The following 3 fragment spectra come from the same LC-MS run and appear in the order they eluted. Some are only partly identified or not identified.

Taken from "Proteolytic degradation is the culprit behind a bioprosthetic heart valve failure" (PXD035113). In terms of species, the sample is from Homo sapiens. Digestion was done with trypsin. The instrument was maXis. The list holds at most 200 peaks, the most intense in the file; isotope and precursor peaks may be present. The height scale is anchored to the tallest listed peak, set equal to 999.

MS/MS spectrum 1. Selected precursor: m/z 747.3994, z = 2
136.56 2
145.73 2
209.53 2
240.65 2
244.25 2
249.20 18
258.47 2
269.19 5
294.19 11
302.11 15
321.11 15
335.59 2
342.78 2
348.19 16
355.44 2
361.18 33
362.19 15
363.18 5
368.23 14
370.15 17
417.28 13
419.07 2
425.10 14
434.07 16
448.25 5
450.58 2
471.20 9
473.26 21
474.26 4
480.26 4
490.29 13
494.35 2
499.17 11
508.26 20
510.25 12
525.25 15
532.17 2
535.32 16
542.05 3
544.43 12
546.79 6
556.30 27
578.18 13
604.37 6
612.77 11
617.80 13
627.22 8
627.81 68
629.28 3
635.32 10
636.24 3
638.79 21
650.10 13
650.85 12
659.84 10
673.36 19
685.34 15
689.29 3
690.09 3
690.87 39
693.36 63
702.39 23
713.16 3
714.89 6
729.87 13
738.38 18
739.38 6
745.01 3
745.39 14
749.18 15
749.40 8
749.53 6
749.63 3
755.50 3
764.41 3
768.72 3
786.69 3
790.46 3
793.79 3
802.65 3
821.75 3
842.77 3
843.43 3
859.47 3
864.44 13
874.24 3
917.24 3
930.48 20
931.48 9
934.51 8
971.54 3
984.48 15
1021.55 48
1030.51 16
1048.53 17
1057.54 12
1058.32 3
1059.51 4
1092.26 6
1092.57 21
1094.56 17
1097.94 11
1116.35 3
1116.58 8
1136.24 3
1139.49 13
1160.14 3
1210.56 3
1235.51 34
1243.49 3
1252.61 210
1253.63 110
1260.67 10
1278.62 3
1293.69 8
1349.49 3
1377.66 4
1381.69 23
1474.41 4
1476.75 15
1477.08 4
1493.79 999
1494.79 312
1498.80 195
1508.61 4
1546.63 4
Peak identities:
361.18 → y3 +GER
508.26 → y4 +F
693.36 → y5 +K[+57.0215]
934.51 → y7 +LQ
1021.55 → y8 +S
1092.57 → y9 +A
546.79 → y9++
1252.61 → y10 +C[+57.0215]
690.87 → y11++ +K
473.26 → b4
673.36 → b6 +SL
617.80 → y10-H2O++
1116.58 → b9-NH3
1493.79 → p
362.19 → y3 13C
474.26 → b4 13C
1494.79 → p 13C
Putative peptide: LKC[+57.0215]ASLQK[+57.0215]FGER
Certainty: favoured
Neutral mass: 1492.784 Da

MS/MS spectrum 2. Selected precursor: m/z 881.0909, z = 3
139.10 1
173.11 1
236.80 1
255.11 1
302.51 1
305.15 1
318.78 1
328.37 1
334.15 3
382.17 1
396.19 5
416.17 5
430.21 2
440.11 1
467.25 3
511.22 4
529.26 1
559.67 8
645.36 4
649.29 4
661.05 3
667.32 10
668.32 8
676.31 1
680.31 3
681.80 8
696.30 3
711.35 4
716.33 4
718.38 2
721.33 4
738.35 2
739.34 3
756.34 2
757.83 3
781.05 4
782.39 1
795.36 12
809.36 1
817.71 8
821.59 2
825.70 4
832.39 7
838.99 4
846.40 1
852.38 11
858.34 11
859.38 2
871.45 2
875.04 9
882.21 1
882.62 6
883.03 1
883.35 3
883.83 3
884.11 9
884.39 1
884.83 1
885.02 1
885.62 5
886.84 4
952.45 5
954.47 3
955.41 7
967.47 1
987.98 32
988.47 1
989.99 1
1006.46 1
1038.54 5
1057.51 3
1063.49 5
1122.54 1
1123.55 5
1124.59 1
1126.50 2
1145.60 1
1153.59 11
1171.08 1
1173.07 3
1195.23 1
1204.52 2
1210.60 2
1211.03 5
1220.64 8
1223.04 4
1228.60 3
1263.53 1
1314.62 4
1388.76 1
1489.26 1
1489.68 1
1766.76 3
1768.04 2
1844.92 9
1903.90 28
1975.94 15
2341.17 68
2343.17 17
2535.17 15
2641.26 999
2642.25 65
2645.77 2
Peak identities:
645.36 → y6
1153.59 → y11
1210.60 → y12 +G
718.38 → y15++ +GPA
1903.90 → y21
952.45 → y21++
987.98 → y22++ +A
1122.54 → y25++ +P[+15.9949]GV
2341.17 → y26 +P
1171.08 → y26++
511.22 → b6
738.35 → b9 +GVA
795.36 → b10 +G
1038.54 → y10-H2O
1057.51 → y24-NH3++
649.29 → b8-H2O
2641.26 → p
988.47 → y22++ 13C
2642.25 → p 13C
Putative peptide: GEGGPP[+15.9949]GVAGPP[+15.9949]GGSGPAGPP[+15.9949]GP[+15.9949]QGVKGER
Certainty: outside chance
Lower-ranked matches: GEGGPP[+15.9949]GVAGPP[+15.9949]GGSGPAGP[+15.9949]P[+15.9949]GPQGVKGER, outside chance
The peaks do not settle the modification site.
Neutral mass: 2640.251 Da

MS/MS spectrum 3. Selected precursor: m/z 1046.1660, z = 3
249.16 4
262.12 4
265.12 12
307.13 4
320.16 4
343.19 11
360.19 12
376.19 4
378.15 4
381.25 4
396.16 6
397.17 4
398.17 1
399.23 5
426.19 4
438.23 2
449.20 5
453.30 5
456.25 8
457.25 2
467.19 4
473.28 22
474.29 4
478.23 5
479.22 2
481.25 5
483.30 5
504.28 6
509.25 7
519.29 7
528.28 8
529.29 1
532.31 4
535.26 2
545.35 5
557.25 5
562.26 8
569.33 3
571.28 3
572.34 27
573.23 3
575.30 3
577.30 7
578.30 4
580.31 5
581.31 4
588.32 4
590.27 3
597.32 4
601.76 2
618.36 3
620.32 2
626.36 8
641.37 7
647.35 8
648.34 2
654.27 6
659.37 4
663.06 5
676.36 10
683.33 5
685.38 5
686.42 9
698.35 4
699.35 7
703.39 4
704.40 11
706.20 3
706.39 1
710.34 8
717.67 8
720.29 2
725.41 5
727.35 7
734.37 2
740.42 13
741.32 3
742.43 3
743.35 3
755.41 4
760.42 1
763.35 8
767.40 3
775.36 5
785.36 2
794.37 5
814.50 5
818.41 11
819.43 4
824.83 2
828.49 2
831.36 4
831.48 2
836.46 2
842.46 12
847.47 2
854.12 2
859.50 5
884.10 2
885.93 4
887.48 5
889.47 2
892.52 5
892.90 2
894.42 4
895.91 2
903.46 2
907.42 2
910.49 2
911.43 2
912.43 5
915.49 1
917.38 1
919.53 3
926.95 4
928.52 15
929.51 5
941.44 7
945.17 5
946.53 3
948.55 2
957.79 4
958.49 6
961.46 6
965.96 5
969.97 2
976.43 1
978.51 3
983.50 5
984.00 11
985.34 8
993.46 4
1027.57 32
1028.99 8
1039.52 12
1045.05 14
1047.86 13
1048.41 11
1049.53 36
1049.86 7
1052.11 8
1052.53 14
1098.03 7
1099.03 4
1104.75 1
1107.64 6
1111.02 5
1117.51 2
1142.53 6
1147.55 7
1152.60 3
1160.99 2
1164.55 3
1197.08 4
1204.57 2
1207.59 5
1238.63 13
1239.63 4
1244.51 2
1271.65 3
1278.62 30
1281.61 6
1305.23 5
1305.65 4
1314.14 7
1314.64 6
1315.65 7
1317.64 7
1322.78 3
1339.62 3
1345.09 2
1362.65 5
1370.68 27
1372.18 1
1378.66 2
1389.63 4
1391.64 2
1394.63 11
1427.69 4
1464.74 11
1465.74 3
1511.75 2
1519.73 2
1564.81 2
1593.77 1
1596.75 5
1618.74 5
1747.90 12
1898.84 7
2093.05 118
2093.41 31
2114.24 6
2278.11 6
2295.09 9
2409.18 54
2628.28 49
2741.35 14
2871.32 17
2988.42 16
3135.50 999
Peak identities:
703.39 → y6
889.47 → y8 +AD
1052.53 → y9 +Y
1238.63 → y11 +SV
676.36 → y12++ +L
983.50 → y17++
1098.03 → y19++ +ND
2409.18 → y21 +DV
1278.62 → y22++ +F
1314.14 → y23++ +A
1370.68 → y24++ +L
265.12 → b2 +TY
396.16 → b3 +M
727.35 → b6 +LAF
941.44 → b8 +DV
892.90 → b15++
1427.69 → y25-NH3++
2871.32 → b25-NH3
3135.50 → p
704.40 → y6 13C
984.00 → y17++ 13C
1239.63 → y11 13C
1314.64 → y23++ 13C
Putative peptide: TYMLAFDVNDEKNWGLSVYADKPETTK at M+1
Certainty: uncertain
Lower-ranked matches: TYMLAFDVNDEKN[+0.9840]WGLSVYADKPETTK, outside chance
The extra dalton could be deamidation or an isotope peak.
Neutral mass: 3135.476 Da (M+1 peak)